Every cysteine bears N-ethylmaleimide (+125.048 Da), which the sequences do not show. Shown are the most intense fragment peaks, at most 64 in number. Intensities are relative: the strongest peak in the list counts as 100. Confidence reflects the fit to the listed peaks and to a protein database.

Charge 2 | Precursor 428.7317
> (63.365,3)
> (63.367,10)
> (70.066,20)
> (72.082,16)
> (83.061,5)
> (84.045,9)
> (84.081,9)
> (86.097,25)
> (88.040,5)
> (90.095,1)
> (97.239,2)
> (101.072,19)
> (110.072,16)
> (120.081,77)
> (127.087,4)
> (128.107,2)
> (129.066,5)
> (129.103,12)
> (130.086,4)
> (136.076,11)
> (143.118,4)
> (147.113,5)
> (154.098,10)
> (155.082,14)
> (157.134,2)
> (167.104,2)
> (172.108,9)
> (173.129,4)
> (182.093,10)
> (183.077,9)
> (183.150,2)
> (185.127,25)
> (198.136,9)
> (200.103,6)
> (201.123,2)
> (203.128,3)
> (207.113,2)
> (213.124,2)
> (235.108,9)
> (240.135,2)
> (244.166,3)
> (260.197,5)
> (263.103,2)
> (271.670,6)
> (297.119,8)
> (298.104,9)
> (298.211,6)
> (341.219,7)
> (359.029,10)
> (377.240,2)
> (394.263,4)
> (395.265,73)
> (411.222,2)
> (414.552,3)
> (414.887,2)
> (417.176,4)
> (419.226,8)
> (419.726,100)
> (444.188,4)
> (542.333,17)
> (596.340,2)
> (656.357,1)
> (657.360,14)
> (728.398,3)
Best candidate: QADFPLR(+10)
How sure: 0.99
Not ruled out: n/a
Elemental formula: C32[13C]6H59N7[15N]4O11 | Bonds covered: 6 of 6 | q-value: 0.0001 | Residues whose order the peaks leave open: none
What each peak is:
185.13: y1
298.21: y2
395.27: y3
542.33: y4
271.67: y4²⁺
657.36: y5
728.40: y6
200.10: b2
182.09: b2-H2O
183.08: b2-NH3
297.12: b3-H2O
298.10: b3-NH3
444.19: b4-H2O
101.07: a1
172.11: a2
419.73: precursor-H2O²⁺
235.11: int(DF-CO)
263.10: int(DF)
70.07: imm(P)
84.05: imm(Q-NH3)
86.10: imm(L/I)
88.04: imm(D)
120.08: imm(F)

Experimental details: Origin (species): Drosophila melanogaster. Experimental condition: strain: S2R+; material: cells; silac mix: Hakai knockdown (heavy) vs lacZ control knockdown (light), forward. Cleavage enzyme: trypsin. Instrument: Q Exactive Plus (fragmentation by HCD).